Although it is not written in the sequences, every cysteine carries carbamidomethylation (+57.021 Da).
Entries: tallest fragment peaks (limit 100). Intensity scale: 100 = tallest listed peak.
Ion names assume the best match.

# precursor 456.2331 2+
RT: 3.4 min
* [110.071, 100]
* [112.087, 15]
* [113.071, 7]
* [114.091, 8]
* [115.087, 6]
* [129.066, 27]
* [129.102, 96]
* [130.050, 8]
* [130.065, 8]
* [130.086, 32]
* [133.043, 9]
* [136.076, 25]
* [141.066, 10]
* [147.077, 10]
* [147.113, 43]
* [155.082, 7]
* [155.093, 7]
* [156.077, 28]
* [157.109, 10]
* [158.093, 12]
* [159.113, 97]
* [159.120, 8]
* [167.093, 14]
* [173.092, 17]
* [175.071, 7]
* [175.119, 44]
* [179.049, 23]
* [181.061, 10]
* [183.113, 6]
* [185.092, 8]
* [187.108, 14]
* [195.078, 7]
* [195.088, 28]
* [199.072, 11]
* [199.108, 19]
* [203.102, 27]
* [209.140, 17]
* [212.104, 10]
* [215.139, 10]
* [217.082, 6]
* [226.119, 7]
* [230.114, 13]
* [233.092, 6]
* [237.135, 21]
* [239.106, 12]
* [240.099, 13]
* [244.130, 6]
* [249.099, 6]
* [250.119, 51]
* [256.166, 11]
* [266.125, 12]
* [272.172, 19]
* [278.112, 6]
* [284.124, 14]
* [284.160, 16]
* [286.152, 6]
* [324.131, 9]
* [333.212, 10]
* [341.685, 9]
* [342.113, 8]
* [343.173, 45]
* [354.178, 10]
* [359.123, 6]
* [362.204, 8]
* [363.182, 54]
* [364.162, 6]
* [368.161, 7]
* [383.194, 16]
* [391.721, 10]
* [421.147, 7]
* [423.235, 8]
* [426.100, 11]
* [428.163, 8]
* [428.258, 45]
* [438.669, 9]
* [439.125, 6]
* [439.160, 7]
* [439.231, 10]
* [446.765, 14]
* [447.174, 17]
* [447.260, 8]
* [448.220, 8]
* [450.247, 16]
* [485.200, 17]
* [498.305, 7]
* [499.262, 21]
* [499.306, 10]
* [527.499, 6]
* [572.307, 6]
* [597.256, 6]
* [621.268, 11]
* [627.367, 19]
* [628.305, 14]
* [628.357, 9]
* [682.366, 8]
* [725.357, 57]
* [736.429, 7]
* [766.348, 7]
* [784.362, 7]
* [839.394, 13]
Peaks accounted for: 147.113 [y1+]; 362.204 [y3+]; 499.262 [y4+]; 628.305 [y5+]; 725.357 [y6+]; 363.182 [y6++]; 187.108 [b2+]; 284.160 [b3+]; 129.102 [y1-H2O+]; 130.086 [y1-NH3+]; 354.178 [y6-H2O++]; 159.113 [a2+]; 256.166 [a3+]; 364.162 [int. PEH]; 110.071 [H immonium]
Sequence: SVPEHQSK
Posterior probability: 98%
Formula: C38H62N12O14 | Calculated mass: 910.4508 Da | Error: +0.9 ppm | Intensity explained: 35% | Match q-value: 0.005 | From protein: MICOS complex subunit MIC26 (APOO, Q148H0) | Termini: one end was not made by the enzyme | Order not shown by the fragments: S1-V2, Q6-S7

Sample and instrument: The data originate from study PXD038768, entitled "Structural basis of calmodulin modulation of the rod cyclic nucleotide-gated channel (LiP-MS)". The biological material was derived from Bos taurus. Conditions of this sample: material: rod outer segment membranes. The protein sample was treated with trypsin for digestion. Fragmentation by HCD; spectra measured on Orbitrap Exploris 480.